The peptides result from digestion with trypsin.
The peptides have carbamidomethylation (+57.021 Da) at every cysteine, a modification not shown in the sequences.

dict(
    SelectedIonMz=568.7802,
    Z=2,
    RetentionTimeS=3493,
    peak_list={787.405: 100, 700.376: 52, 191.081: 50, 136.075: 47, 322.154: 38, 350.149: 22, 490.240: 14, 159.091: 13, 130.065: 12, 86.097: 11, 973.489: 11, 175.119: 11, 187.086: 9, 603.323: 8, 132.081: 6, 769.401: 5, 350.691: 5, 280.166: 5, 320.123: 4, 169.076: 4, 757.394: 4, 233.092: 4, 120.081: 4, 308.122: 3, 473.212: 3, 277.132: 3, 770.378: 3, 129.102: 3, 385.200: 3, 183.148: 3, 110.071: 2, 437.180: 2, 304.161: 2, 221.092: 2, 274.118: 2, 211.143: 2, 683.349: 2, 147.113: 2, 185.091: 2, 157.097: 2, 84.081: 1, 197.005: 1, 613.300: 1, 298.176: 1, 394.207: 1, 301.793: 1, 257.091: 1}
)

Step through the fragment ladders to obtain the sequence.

Given a precursor m/z of 568.7802 and a charge of 2+, the neutral mass equals 1135.546 Da.

Here is the y series, read from the C-terminus and starting from water plus a proton (19.018):
y1 175.119: +156.101 = R
y2 304.161: +129.042 = E
y3 490.240: +186.079 = W
y4 603.323: +113.083 = L/I
y5 700.376: +97.053 = P
y6 787.405: +87.029 = S
y7 973.489: +186.084 = W
How far from the last y ion to MH+? 163.06 = Y

b ladder from the N-terminus, baseline proton = 1.007:
b2 350.149: +349.142 = maybe W + Y; order not shown
b3 437.180: +87.031 = S

YWSPLWER is the matched peptide, and its calculated mass is 1135.545 Da. Telling L from I takes more than these masses.

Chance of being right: 0.99
What each peak is:
m/z 787.41: y6
m/z 700.38: y5
m/z 136.08: imm. Y
m/z 322.15: a2
m/z 350.15: b2
m/z 490.24: y3
m/z 159.09: imm. W
m/z 86.10: imm. L/I
m/z 973.49: y7
m/z 175.12: y1
m/z 603.32: y4
m/z 769.40: y6-H2O
m/z 350.69: y5++
m/z 280.17: internal SPL-H2O
m/z 473.21: y3-NH3
m/z 770.38: y6-NH3
m/z 385.20: y6-H2O++
m/z 183.15: internal PL-CO
m/z 437.18: b3
m/z 304.16: y2
m/z 274.12: internal WS
m/z 211.14: internal PL
m/z 683.35: y5-NH3
m/z 185.09: internal SP
m/z 157.10: internal SP-CO
m/z 298.18: internal SPL
m/z 394.21: y6++